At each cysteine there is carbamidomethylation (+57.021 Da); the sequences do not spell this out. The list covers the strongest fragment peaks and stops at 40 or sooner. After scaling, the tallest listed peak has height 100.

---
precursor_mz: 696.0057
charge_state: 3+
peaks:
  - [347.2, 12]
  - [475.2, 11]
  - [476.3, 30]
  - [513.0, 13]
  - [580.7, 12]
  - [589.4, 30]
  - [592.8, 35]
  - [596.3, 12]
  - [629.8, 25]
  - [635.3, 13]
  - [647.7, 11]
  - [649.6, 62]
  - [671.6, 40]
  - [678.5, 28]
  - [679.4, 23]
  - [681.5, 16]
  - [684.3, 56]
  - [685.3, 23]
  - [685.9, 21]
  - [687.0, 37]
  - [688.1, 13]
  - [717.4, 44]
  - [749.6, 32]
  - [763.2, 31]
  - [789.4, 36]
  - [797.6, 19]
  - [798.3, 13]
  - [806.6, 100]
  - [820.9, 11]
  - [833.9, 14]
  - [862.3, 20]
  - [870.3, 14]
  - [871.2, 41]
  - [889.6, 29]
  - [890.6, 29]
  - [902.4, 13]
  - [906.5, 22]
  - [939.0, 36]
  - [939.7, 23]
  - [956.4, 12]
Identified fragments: [(347.2, "y3 +ATR"), (476.3, "y4 +E"), (589.4, "y5 +L"), (717.4, "y6 +Q"), (513.0, "y9²⁺ +HGL"), (592.8, "y10²⁺ +C"), (649.6, "y11²⁺ +I"), (763.2, "y13²⁺ +NL"), (806.6, "y14²⁺ +S"), (871.2, "y15²⁺ +E"), (475.2, "b4"), (789.4, "b7 +SNL"), (902.4, "b8 +I"), (749.6, "b13²⁺"), (956.4, "b17²⁺")]
Rank 1: [Ammonia-loss]-QAYESNLICHGLQLEATR (confidence 0.99)
Elemental formula: C89H140N26O30S; Calculated monoisotopic mass: 2084.9949 Da; Matched intensity: 47%; Bonds covered: 11 of 17; Taxon: Mus musculus

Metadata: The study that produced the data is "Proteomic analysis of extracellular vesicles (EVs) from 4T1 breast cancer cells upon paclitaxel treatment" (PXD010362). The sample was prepared from Mus musculus. Measurements were performed with LTQ Orbitrap Elite as the instrument. Low-resolution MS/MS; allow 0.5 m/z on fragment masses.